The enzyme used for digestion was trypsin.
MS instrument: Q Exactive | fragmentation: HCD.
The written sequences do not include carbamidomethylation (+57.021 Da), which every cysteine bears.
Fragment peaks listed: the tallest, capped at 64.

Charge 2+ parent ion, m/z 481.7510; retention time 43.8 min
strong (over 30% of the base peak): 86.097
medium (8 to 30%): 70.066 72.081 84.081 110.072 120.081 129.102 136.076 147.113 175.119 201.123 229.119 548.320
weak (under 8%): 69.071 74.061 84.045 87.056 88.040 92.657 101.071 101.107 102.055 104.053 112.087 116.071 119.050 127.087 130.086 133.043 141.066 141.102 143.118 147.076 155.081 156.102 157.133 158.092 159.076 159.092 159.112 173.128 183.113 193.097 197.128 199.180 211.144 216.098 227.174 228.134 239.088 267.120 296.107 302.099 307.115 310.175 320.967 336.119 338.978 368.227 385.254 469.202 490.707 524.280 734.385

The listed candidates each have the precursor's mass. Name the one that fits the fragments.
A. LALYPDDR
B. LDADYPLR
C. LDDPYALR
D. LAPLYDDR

B, which is LDADYPLR.

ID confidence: good, 95%
Fragment ions:
  86.097 imm. L/I
  70.066 imm. P
  136.076 imm. Y
  201.123 a2
  175.119 y1
  548.320 y4
  229.119 b2
  385.254 y3
  158.092 y1-NH3
  88.040 imm. D
  368.227 y3-NH3
  734.385 y6
  112.087 imm. R-NH3
  302.099 int DAD
  211.144 int PL